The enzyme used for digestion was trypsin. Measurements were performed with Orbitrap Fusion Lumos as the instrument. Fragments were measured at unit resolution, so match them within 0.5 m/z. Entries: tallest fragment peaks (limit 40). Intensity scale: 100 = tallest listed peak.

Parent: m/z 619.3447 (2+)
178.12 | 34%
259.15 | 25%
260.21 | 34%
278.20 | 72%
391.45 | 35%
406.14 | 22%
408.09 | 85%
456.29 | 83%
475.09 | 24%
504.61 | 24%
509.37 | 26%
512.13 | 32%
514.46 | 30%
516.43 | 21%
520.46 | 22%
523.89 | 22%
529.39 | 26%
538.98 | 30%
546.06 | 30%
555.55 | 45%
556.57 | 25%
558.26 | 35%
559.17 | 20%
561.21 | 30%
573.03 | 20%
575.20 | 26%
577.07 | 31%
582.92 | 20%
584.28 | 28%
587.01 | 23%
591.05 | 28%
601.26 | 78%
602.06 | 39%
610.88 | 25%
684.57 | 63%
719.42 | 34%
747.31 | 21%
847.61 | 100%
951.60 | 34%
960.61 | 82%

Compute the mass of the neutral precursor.
It comes to 1236.675 Da, via (m/z − 1.00728) × 2.

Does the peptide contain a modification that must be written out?
No, there is none to report.

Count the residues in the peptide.
It has 10 residues.

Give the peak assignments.
* 260.21 = y2+ +LK
* 456.29 = y4+ +PV
* 555.55 = y5+ +V
* 684.57 = y6+ +E
* 847.61 = y7+ +Y
* 960.61 = y8+ +L
* 278.20 = b2+ +YN
* 391.45 = b3+ +L

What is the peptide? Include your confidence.
YNLYEVPVLK - 0.99

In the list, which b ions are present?
b2 and b3.

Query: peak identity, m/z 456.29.
That peak, m/z 456.29, is y4+: the last 4 residues (PVLK), charge 1+.